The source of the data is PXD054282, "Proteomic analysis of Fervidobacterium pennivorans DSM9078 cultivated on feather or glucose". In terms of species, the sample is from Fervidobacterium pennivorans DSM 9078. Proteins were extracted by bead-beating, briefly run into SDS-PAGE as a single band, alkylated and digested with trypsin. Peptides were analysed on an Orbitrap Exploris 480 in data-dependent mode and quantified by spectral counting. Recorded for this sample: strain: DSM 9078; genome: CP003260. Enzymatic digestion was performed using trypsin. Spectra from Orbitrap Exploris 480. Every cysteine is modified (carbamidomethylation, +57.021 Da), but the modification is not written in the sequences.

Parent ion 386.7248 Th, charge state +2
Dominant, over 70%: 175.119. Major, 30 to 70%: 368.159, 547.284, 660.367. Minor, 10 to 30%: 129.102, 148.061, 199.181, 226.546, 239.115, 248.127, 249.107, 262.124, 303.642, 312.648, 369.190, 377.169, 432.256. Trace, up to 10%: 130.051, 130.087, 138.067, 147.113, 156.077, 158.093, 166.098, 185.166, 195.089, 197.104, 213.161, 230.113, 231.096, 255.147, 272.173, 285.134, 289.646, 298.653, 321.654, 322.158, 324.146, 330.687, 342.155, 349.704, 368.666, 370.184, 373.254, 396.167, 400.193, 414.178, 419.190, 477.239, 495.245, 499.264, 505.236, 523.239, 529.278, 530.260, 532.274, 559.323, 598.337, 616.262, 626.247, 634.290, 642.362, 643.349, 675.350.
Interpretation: RGLDGVR (confidence 0.75)
Fragment annotation: 158.09 (y1-NH3) | 175.12 (y1) | 197.10 (b2-NH3) | 499.26 (b5) | 559.32 (y5) | 598.34 (b6)